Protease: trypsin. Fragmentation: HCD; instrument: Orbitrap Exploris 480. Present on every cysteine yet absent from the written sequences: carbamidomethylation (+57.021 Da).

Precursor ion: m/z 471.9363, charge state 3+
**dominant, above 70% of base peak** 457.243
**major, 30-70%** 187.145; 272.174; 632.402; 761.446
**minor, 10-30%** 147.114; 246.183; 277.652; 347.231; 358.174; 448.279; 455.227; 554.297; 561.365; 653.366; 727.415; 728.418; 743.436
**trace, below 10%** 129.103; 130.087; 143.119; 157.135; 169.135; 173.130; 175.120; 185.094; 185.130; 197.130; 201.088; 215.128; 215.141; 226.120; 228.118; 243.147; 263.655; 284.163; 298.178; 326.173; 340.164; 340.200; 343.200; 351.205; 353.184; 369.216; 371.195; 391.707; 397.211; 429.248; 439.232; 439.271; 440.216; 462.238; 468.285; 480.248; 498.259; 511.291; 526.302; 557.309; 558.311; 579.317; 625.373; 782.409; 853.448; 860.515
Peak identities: [(147.114, "y_1+ +K"), (246.183, "y_2+ +V"), (347.231, "y_3+ +T"), (448.279, "y_4+ +T"), (561.365, "y_5+ +L"), (632.402, "y_6+ +A"), (761.446, "y_7+ +E"), (860.515, "y_8+ +V"), (243.147, "b_2+ +NK"), (358.174, "b_3+ +D"), (457.243, "b_4+ +V"), (554.297, "b_5+ +P"), (277.652, "b_5++"), (653.366, "b_6+ +V"), (782.409, "b_7+ +E"), (391.707, "b_7++"), (853.448, "b_8+ +A"), (129.103, "y_1-H2O+"), (130.087, "y_1-NH3+"), (743.436, "y_7-H2O+"), (226.120, "b_2-NH3+"), (340.164, "b_3-H2O+"), (439.232, "b_4-H2O+"), (440.216, "b_4-NH3+"), (429.248, "a_4+"), (526.302, "a_5+"), (625.373, "a_6+"), (157.135, "internal-AL-CO"), (169.135, "internal-VP-CO"), (185.130, "internal-AL"), (187.145, "internal-LT-CO"), (197.130, "internal-VP"), (201.088, "internal-EA"), (215.141, "internal-LT"), (326.173, "internal-PVE"), (343.200, "internal-KDV"), (397.211, "internal-PVEA")]
Candidates, best first: {"NKDVPVEALTTVK": "high"}
Theoretical neutral mass: 1412.7875 Da | Mass error: -0.3 ppm | Cleavages seen: 11 of 12